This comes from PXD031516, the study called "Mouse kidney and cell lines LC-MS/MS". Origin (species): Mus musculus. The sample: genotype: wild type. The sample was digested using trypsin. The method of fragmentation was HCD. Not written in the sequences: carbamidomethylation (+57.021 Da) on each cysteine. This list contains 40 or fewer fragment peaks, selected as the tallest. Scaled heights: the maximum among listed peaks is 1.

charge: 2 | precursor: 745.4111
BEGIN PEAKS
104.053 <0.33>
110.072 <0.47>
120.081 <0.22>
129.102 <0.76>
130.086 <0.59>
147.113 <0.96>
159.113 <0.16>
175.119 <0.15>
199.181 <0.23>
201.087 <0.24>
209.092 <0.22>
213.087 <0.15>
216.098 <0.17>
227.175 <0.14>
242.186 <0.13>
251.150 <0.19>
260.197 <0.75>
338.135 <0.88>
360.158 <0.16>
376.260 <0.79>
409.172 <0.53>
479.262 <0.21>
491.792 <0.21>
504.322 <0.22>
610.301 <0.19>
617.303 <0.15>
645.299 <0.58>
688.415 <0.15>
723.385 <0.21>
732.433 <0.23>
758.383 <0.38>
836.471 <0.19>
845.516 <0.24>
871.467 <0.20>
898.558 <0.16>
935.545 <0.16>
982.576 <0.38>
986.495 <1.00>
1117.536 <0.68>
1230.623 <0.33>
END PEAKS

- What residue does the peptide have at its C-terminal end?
  That is lysine (K).

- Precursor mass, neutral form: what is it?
  1488.808 Da, calculated as (m/z − 1.00728) × 2.

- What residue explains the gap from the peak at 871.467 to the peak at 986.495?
  The separation is 115.028, consistent with aspartate (D) at residue mass 115.027.

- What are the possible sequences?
  - [-17.0265]-QPEAVHLLDMILK, 0.99

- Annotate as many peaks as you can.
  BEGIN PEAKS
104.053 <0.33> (immonium M)
110.072 <0.47> (immonium H)
120.081 <0.22> (?)
129.102 <0.76> (y1-H2O)
130.086 <0.59> (y1-NH3)
147.113 <0.96> (y1)
159.113 <0.16> (?)
175.119 <0.15> (?)
199.181 <0.23> (LL-CO internal)
201.087 <0.24> (EA internal)
209.092 <0.22> (b2)
213.087 <0.15> (?)
216.098 <0.17> (?)
227.175 <0.14> (LL internal)
242.186 <0.13> (y2-H2O)
251.150 <0.19> (HL internal)
260.197 <0.75> (y2)
338.135 <0.88> (b3)
360.158 <0.16> (LDM internal)
376.260 <0.79> (?)
409.172 <0.53> (b4)
479.262 <0.21> (HLLD internal)
491.792 <0.21> (y8²⁺)
504.322 <0.22> (y4)
610.301 <0.19> (?)
617.303 <0.15> (a6)
645.299 <0.58> (b6)
688.415 <0.15> (?)
723.385 <0.21> (?)
732.433 <0.23> (y6)
758.383 <0.38> (b7)
836.471 <0.19> (?)
845.516 <0.24> (y7)
871.467 <0.20> (b8)
898.558 <0.16> (?)
935.545 <0.16> (?)
982.576 <0.38> (y8)
986.495 <1.00> (b9)
1117.536 <0.68> (b10)
1230.623 <0.33> (b11)
END PEAKS

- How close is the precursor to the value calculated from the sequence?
  Error +4.4 ppm vs. calculated m/z 745.4078.